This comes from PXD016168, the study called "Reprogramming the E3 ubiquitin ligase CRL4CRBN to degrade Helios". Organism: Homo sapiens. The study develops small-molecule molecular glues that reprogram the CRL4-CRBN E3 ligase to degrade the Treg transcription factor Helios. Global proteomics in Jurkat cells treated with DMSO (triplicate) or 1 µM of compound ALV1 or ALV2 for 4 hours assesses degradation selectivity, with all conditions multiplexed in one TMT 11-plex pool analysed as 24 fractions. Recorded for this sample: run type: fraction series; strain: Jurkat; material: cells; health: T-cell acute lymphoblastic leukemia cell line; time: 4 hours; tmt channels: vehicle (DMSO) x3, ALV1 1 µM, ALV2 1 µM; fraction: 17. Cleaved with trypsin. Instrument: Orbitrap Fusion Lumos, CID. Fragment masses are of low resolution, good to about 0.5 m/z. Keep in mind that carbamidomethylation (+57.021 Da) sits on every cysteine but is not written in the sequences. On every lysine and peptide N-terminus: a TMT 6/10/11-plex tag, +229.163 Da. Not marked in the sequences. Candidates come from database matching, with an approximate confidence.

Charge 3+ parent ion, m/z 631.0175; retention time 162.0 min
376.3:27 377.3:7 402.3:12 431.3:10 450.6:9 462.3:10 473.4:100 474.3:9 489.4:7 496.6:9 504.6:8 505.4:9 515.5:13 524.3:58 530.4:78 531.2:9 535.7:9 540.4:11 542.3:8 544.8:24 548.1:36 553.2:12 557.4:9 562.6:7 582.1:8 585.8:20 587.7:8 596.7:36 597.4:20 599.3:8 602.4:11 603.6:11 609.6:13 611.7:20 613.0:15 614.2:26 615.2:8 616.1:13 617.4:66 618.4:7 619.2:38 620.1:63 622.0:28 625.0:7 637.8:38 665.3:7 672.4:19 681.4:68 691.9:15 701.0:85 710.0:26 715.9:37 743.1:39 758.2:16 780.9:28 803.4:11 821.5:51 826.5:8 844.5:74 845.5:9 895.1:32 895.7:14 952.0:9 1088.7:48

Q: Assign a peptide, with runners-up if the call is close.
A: VLEDGTPFWSGPK
Estimated probability: 0.99
Also possible: none in contention

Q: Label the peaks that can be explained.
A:
| m/z | ion |
|---|---|
| 376.3 | y1 |
| 377.3 | y1 13C |
| 402.3 | y5^2 |
| 462.3 | b7-H2O^2 |
| 473.4 | y2 |
| 474.3 | y2 13C |
| 524.3 | y7^2 |
| 530.4 | y3 |
| 531.2 | y3 13C |
| 544.8 | b8^2 |
| 599.3 | y4-H2O |
| 603.6 | y9^2 |
| 617.4 | y4 |
| 618.4 | y4 13C |
| 625.0 | parent-H2O^3 |
| 637.8 | b9^2 |
| 672.4 | b10-H2O^2 |
| 681.4 | b10^2 |
| 701.0 | b11-H2O^2 |
| 710.0 | b11^2 |
| 803.4 | y5 |
| 826.5 | b6-H2O |
| 844.5 | b6 |
| 845.5 | b6 13C |
| 1088.7 | b8 |

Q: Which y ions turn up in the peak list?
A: y1, y2, y3, y4, y5, y7 and y9.

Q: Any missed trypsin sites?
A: Zero missed sites.

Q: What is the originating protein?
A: Ubiquitin-like modifier-activating enzyme 7 (UBA7, P41226), residues 697 to 709.

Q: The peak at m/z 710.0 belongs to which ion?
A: m/z 710.0 is due to b11^2, that is, the first 11 residues (VLEDGTPFWSG), charge 2+.